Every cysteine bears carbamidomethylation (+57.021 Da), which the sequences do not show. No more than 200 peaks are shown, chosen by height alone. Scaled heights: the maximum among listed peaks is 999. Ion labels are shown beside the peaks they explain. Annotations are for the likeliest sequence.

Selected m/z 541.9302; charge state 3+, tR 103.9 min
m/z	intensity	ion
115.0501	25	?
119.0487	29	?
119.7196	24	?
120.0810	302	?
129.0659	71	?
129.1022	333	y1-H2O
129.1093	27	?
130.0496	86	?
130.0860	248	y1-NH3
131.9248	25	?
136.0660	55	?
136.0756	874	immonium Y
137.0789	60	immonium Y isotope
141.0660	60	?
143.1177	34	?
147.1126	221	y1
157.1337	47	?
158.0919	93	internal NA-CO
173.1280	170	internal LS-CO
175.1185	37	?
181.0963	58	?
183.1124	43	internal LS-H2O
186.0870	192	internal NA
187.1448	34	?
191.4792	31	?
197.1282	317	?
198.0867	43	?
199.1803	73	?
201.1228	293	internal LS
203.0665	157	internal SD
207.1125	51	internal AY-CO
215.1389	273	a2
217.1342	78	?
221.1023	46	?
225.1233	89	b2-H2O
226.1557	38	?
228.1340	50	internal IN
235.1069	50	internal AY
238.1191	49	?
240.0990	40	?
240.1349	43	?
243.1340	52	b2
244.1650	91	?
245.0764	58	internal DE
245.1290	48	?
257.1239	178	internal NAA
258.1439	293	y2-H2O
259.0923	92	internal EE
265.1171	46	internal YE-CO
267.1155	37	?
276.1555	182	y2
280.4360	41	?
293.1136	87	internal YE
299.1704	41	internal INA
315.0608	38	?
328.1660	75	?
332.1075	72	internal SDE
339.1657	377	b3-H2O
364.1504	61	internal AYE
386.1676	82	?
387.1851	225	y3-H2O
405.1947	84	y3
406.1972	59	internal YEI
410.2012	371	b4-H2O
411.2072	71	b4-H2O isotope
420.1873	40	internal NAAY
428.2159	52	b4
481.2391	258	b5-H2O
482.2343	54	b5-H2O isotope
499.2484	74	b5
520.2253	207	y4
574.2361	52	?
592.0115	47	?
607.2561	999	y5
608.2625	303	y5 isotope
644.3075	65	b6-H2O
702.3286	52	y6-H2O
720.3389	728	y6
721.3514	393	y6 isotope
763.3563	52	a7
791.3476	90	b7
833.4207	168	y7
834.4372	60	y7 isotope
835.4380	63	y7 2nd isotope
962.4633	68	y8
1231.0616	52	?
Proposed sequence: EINAAYEILSDEEK
Confidence in the match: 0.99
Next best: none in contention
Modifications: none | Molecular formula: C70H110N16O28 | Error: +0.8 ppm | Explained intensity: 81% | Bond coverage: 11 of 13 | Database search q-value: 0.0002 | Measured neutral mass: 1622.769 Da | Residues whose order the peaks leave open: E1-I2, N3-A4

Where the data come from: Protease for the digest: trypsin.